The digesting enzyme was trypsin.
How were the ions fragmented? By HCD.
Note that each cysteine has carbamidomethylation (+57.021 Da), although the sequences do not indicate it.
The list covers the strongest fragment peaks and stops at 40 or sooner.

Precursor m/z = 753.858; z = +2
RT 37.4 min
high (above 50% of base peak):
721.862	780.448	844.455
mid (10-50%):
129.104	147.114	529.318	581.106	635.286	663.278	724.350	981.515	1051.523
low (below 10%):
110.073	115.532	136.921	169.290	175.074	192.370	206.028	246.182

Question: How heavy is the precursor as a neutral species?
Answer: Neutral mass: 1505.701 Da; formula: (m/z − 1.00728) × 2.

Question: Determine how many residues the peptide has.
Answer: The peptide has 13 residues.

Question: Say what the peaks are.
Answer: 147.114 y1, 246.182 y2, 529.318 y4, 844.455 y7, 981.515 y8, 175.074 b2, 663.278 b6, 129.104 y1-18, 780.448 y7-64, 635.286 a6, 721.862 precursor-64^2, 110.073 immonium H

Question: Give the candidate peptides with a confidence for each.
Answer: SSSTYHPM[Oxidation]APWVK
Certainty: very high
Alternatives: none found

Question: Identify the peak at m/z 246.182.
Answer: m/z 246.182 corresponds to y2, i.e. the last 2 residues (VK), charge 1+.